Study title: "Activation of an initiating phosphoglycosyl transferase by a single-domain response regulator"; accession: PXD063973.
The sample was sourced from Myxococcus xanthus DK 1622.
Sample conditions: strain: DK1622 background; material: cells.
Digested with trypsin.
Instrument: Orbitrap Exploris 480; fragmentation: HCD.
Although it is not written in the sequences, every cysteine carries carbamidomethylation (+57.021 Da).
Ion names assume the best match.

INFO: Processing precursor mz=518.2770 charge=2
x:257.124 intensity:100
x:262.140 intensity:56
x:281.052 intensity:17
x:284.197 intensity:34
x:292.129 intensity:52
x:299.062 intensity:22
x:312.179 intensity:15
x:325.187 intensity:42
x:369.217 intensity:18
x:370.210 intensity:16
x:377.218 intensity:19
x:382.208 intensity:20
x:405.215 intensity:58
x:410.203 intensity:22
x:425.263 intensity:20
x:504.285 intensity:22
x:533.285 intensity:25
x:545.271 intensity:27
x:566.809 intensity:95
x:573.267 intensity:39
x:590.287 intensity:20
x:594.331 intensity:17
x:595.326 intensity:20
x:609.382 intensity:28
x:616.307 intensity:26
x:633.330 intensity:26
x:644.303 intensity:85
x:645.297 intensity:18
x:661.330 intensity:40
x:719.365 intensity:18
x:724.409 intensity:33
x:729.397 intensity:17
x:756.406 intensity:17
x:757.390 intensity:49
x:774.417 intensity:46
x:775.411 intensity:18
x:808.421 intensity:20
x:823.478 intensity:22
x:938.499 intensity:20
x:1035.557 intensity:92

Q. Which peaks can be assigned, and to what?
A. 257.124 [b3], 262.140 [y3], 284.197 [ALV internal], 292.129 [GYA internal], 370.210 [b4], 405.215 [ALGY internal], 410.203 [b5-NH3], 573.267 [b6-NH3], 590.287 [b6], 644.303 [b7-NH3], 661.330 [b7], 756.406 [b8-H2O], 757.390 [b8-NH3], 774.417 [b8]

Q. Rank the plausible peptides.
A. ANALGYALVGS (0.99)

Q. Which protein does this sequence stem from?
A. MotA/TolQ/ExbB proton channel family protein (MXAN_6483, Q1CYB8), residues 210 to 220.

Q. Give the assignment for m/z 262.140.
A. The ion y3 accounts for m/z 262.140: the last 3 residues (VGS), charge 1+.

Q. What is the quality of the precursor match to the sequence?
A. With a calculated m/z of 518.2771, the error comes to -0.2 ppm.